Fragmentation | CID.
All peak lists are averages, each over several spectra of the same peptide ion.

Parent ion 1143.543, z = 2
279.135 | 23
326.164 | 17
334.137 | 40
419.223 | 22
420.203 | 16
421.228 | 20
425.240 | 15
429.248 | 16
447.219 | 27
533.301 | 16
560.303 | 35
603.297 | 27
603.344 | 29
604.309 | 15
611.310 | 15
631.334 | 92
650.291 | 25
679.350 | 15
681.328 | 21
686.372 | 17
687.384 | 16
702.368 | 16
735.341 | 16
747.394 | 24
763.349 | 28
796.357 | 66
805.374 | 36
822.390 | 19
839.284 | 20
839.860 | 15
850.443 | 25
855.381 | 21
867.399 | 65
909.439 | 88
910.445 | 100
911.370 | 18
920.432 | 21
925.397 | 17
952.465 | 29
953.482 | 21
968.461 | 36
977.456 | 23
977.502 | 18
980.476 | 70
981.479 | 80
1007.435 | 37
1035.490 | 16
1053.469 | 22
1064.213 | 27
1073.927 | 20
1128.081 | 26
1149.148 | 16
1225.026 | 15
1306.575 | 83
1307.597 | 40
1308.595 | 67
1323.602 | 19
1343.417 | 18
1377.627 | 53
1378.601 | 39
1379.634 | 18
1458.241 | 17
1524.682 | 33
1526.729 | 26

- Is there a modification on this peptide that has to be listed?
  No, none to report.

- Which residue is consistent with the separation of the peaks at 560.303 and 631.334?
  Taking the difference yields 71.031, in agreement with alanine (A), residue mass 71.037.

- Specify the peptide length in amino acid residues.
  The peptide is 21 residues long.

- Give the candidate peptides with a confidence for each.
  FADILAMFAPTTSDAMGEEIR
Est. probability: 0.99

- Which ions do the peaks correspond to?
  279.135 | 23 [?]
326.164 | 17 [?]
334.137 | 40 [b3+]
419.223 | 22 [a4+]
420.203 | 16 [?]
421.228 | 20 [?]
425.240 | 15 [?]
429.248 | 16 [int(ILAM)]
447.219 | 27 [b4+]
533.301 | 16 [?]
560.303 | 35 [b5+]
603.297 | 27 [y5+]
603.344 | 29 [a6+]
604.309 | 15 [y5+ isotope]
611.310 | 15 [?]
631.334 | 92 [b6+]
650.291 | 25 [?]
679.350 | 15 [?]
681.328 | 21 [?]
686.372 | 17 [?]
687.384 | 16 [?]
702.368 | 16 [?]
735.341 | 16 [?]
747.394 | 24 [?]
763.349 | 28 [?]
796.357 | 66 [?]
805.374 | 36 [y7+]
822.390 | 19 [?]
839.284 | 20 [?]
839.860 | 15 [?]
850.443 | 25 [?]
855.381 | 21 [y16-NH3++]
867.399 | 65 [?]
909.439 | 88 [b8+]
910.445 | 100 [b8+ isotope]
911.370 | 18 [?]
920.432 | 21 [?]
925.397 | 17 [?]
952.465 | 29 [?]
953.482 | 21 [?]
968.461 | 36 [y18-NH3++]
977.456 | 23 [?]
977.502 | 18 [?]
980.476 | 70 [b9+]
981.479 | 80 [b9+ isotope]
1007.435 | 37 [y9+]
1035.490 | 16 [?]
1053.469 | 22 [?]
1064.213 | 27 [?]
1073.927 | 20 [?]
1128.081 | 26 [?]
1149.148 | 16 [?]
1225.026 | 15 [?]
1306.575 | 83 [y12+]
1307.597 | 40 [y12+ isotope]
1308.595 | 67 [?]
1323.602 | 19 [?]
1343.417 | 18 [?]
1377.627 | 53 [y13+]
1378.601 | 39 [?]
1379.634 | 18 [?]
1458.241 | 17 [?]
1524.682 | 33 [y14+]
1526.729 | 26 [?]

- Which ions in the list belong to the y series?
  y5, y7, y9, y12, y13 and y14.